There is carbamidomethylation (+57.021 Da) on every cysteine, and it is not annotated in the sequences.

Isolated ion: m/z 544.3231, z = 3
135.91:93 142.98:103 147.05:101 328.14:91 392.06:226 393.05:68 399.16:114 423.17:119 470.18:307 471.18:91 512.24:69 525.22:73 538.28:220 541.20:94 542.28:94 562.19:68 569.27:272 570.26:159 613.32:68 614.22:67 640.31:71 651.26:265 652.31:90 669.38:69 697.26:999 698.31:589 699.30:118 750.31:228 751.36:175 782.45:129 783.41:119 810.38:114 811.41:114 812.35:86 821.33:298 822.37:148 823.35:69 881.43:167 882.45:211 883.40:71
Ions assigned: Imm-Y (135.91); y1 (147.05); b3 (399.16); y3 (423.17); b4 (470.18); b4 13C (471.18); b5 (569.27); b6 (640.31); y5 (651.26); y5 13C (652.31); b7 (697.26); b7 13C (698.31); y6 (750.31); b8 (810.38); y7 (821.33); y7 13C (822.37); b9 (881.43)
Top candidate: RIEAVAGLAVLDYLK - 0.99
PTMs: none | Molecular formula: C75H127N19O21 | Mass error: +1.3 ppm | Cleavages seen: 10 of 14 | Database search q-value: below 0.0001 | Protein: Alanine--tRNA ligase (alaS, Q10VG8) | Residues: 691-705 | Species: Trichodesmium erythraeum | Precursor neutral mass: 1629.947 Da

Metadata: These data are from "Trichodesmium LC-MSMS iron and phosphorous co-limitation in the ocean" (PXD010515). Sample origin: Trichodesmium erythraeum IMS101. The sample: strain: IMS101. Enzyme: trypsin. What were the spectra measured on? Orbitrap Fusion. Expect fragment mass errors of up to 0.5 m/z.